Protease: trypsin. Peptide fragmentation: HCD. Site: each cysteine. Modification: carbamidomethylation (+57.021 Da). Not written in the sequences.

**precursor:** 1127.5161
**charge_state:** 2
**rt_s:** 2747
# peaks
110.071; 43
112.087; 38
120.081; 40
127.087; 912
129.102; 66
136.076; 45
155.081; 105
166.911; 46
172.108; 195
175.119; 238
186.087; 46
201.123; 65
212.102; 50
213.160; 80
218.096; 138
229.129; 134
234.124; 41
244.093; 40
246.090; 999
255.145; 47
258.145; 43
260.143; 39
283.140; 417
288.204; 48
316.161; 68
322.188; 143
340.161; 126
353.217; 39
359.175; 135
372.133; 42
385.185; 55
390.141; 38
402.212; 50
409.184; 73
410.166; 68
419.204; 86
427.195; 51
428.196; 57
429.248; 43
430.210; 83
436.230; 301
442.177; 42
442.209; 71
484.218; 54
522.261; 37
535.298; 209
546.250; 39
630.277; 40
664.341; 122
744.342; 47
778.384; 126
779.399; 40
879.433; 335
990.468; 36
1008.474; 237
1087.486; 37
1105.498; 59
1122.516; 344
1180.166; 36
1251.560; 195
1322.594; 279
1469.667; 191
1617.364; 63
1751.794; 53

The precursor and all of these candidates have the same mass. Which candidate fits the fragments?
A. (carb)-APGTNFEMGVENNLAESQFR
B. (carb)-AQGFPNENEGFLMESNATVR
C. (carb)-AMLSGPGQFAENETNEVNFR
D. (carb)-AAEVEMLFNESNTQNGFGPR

C
How many b and y ions match? 4 for A, 1 for B, 15 for C and 3 for D.

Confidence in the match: secure
Matched peaks: 175.119 = y1 | 322.188 = y2 | 436.230 = y3 | 535.298 = y4 | 664.341 = y5 | 778.384 = y6 | 879.433 = y7 | 1008.474 = y8 | 1122.516 = y9 | 1251.560 = y10 | 1322.594 = y11 | 1469.667 = y12 | 1751.794 = y15 | 246.090 = b2 | 359.175 = b3 | 419.204 = y3-NH3 | 990.468 = y8-H2O | 1105.498 = y9-NH3 | 428.196 = b4-H2O | 218.096 = a2 | 127.087 = GP-CO internal | 155.081 = GP internal | 186.087 = GQ internal | 201.123 = LS internal | 212.102 = GPG internal | 244.093 = EN internal | 258.145 = LSG internal | 283.140 = PGQ internal | 340.161 = GPGQ internal | 430.210 = PGQF internal | 112.087 = Imm-R-NH3 | 120.081 = Imm-F